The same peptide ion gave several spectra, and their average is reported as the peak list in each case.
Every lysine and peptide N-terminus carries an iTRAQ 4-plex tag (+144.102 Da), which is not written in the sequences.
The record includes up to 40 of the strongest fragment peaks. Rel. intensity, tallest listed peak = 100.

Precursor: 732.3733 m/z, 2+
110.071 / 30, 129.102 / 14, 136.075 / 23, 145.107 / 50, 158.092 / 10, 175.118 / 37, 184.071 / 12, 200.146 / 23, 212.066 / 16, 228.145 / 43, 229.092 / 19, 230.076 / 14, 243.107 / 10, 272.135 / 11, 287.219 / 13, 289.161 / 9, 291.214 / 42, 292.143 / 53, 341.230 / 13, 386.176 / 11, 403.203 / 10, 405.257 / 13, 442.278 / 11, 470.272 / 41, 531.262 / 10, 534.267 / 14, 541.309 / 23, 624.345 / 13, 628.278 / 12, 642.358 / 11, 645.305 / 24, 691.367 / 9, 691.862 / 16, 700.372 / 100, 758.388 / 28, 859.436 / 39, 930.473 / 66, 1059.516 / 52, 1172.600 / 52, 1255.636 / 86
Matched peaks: y1 175.118, y2 289.161, y3 403.203, y4 531.262, y5 645.305, y6 758.388, y7 859.436, y8 930.473, y9 1059.516, y10 1172.600, b1 292.143, b3 534.267, y1-NH3 158.092, y2-NH3 272.135, y3-NH3 386.176, y5-NH3 628.278, b2-CH4SO 341.230, b3-CH4SO 470.272, b4-CH4SO 541.309, b5-CH4SO 642.358, parent-CH4SO^2+ 700.372, NN internal 229.092, NQ internal 243.107, cleaved tag 145.107
Proposed sequence: M[Oxidation]IEATLNQNNR
ID confidence: confident
PTMs: oxidation on M1
Molecular formula: C56[13C]3H102N19[15N]O21S
Monoisotopic mass: 1462.7320 Da
Backbone bonds with an ion: 10 of 10
Residues whose order the peaks leave open: none

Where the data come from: The origin of the sample is Plasmodium falciparum. Fragmentation was carried out by HCD.